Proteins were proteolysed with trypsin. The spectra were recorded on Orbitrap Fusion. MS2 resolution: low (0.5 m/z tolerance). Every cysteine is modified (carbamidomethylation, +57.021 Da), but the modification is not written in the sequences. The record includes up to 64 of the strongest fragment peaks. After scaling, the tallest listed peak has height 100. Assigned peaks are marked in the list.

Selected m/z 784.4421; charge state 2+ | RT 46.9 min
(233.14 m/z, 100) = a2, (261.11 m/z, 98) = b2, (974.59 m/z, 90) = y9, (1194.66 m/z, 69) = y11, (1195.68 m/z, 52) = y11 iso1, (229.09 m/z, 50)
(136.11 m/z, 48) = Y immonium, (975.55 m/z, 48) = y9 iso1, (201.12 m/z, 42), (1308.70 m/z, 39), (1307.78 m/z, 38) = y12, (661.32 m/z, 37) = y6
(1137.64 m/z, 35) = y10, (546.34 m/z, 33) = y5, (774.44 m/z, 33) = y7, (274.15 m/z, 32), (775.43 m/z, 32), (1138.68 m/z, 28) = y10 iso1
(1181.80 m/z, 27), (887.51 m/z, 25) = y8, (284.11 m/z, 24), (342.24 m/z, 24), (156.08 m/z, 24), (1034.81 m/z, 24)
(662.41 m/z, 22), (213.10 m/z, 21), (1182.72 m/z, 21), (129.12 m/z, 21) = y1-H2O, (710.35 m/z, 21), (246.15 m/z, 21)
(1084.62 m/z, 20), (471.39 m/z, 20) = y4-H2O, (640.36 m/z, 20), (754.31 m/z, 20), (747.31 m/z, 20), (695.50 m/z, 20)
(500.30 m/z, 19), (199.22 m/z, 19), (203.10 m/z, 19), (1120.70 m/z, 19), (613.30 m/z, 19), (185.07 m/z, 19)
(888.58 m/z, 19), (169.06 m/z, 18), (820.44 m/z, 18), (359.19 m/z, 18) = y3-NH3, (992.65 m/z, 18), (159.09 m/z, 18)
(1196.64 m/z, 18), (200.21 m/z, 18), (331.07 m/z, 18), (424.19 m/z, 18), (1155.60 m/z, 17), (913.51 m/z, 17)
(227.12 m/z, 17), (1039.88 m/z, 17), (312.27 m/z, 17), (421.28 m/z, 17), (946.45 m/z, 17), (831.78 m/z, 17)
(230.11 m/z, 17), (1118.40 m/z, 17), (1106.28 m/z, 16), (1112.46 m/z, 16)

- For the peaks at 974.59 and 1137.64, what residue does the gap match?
  Here the gap is 163.05, a match for tyrosine (Y) with its residue mass of 163.06.

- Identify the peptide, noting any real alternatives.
  IFLGYSLIDGLQTK
Assignment confidence: near certain
Other possibilities: none in contention

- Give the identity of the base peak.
  m/z: 233.14 | Ion: a2 | Description: the first 2 residues (IF), charge 1+, minus CO

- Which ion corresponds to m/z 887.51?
  The identity of the m/z 887.51 peak is y8: the last 8 residues (LIDGLQTK), charge 1+.

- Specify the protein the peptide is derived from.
  Aminoglycoside N3'-acetyltransferase (Nmar_0144, A9A1S3), residues 178 to 191.

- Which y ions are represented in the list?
  y5, y6, y7, y8, y9, y10, y11 and y12.